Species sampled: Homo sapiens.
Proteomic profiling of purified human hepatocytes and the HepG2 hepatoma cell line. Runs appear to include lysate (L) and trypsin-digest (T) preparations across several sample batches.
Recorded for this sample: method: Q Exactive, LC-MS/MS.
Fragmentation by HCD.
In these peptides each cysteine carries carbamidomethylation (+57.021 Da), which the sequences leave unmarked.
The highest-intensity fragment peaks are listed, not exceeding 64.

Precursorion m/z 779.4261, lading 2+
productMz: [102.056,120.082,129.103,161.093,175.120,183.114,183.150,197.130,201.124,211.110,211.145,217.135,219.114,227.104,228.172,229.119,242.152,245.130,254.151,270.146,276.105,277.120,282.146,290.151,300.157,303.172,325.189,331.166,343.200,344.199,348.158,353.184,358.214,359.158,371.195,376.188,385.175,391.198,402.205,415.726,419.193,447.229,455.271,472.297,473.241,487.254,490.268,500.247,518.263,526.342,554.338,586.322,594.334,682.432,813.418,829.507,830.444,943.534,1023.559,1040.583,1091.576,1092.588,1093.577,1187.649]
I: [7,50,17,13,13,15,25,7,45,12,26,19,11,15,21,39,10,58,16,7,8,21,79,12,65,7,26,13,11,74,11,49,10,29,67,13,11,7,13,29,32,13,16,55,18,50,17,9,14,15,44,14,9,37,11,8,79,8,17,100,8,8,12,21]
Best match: EVAAFPLPFVKPEN
ID confidence: high
Modifications: none | Chemical formula: C75H112N16O20 | Theoretical neutral mass: 1556.8239 Da | Bond coverage: 9 of 13 | Protein match: Glycine dehydrogenase (decarboxylating), mitochondrial (GLDC, P23378) | Measured neutral mass: 1556.838 Da | Stretches of unproven order: E1-V2, P8-F9, P12-N14
Identified fragments: 102.056 (a1), 120.082 (imm F), 183.150 (internal PL-CO), 201.124 (a2), 211.110 (b2-H2O), 211.145 (internal PL), 217.135 (internal FP-CO), 219.114 (internal AF), 227.104 (internal PE), 228.172 (internal VK), 229.119 (b2), 242.152 (internal VAA), 245.130 (internal FP), 282.146 (b3-H2O), 290.151 (internal AAF), 300.157 (b3), 343.200 (a4), 344.199 (internal PFV), 353.184 (b4-H2O), 358.214 (internal FPL), 359.158 (y3), 371.195 (b4), 415.726 (y7^2+), 455.271 (internal FPLP), 472.297 (internal PFVK), 487.254 (y4), 490.268 (a5), 518.263 (b5), 554.338 (internal PLPFV), 586.322 (y5), 594.334 (y10^2+), 682.432 (internal PLPFVK), 813.418 (y7-NH3), 830.444 (y7), 943.534 (y8), 1023.559 (y9-NH3), 1040.583 (y9), 1187.649 (y10)